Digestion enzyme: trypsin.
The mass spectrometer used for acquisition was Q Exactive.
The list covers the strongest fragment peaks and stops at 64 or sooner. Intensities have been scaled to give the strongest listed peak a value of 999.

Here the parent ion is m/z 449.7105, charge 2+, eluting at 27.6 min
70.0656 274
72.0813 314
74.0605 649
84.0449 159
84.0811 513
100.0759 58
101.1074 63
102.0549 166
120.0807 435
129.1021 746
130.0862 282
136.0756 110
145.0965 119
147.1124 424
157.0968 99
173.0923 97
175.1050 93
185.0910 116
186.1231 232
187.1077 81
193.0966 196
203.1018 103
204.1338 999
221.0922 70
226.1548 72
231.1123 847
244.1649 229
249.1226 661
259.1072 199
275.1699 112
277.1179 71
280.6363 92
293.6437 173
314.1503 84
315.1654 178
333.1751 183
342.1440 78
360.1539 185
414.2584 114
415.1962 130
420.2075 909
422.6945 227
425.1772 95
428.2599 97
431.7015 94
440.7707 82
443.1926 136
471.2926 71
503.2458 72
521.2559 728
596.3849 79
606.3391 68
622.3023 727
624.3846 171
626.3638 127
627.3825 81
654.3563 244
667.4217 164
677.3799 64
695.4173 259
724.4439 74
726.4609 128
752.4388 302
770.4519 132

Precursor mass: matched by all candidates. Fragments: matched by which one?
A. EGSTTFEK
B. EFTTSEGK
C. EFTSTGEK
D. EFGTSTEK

B - EFTTSEGK. Counting the matched b and y ions gives 1 for A, 7 for B, 5 for C and 3 for D.

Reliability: confident, 99%
Fragment matches: imm T = 74.0605; imm E-18 = 84.0449; imm K-17 = 84.0811; imm K = 101.1074; a1 = 102.0549; imm F = 120.0807; y1-18 = 129.1021; y1-17 = 130.0862; y1 = 147.1124; TT-18 internal = 185.0910; y2-18 = 186.1231; y2-17 = 187.1077; TT internal = 203.1018; y2 = 204.1338; a2 = 249.1226; b2-18 = 259.1072; b2 = 277.1179; y3-18 = 315.1654; y3 = 333.1751; b3-18 = 360.1539; y4 = 420.2075; y5-18 = 503.2458; y5 = 521.2559; y6 = 622.3023